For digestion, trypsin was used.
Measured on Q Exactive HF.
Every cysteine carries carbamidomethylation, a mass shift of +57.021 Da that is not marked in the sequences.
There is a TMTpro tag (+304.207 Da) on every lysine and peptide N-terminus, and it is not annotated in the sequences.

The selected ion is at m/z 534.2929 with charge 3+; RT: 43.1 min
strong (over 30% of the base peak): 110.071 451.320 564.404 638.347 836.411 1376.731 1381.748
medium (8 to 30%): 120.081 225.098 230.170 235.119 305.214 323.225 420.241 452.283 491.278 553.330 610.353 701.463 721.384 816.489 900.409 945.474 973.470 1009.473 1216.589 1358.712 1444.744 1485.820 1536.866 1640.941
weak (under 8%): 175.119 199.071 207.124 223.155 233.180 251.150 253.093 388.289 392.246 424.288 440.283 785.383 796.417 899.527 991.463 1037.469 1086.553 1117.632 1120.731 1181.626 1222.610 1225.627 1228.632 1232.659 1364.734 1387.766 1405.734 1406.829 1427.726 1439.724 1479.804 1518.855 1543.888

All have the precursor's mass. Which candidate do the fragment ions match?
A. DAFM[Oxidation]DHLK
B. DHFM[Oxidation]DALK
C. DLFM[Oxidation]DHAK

A (DAFM[Oxidation]DHLK).

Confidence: 0.99
Annotated peaks:
- 110.071: imm H
- 451.320: y1
- 836.411: b5-CH4SO
- 564.404: y2
- 638.347: b3
- 120.081: imm F
- 701.463: y3
- 610.353: a3
- 1009.473: a6
- 491.278: b2
- 900.409: b5
- 973.470: b6-CH4SO
- 305.214: tag ion
- 420.241: b1
- 225.098: DH-CO internal
- 816.489: y4
- 721.384: b4-CH4SO
- 1037.469: b6
- 1117.632: y7-CH4SO
- 785.383: b4
- 899.527: y5-CH4SO
- 251.150: HL internal
- 253.093: DH internal
- 223.155: HL-CO internal
- 1086.553: b7-CH4SO
- 392.246: a1
- 1181.626: y7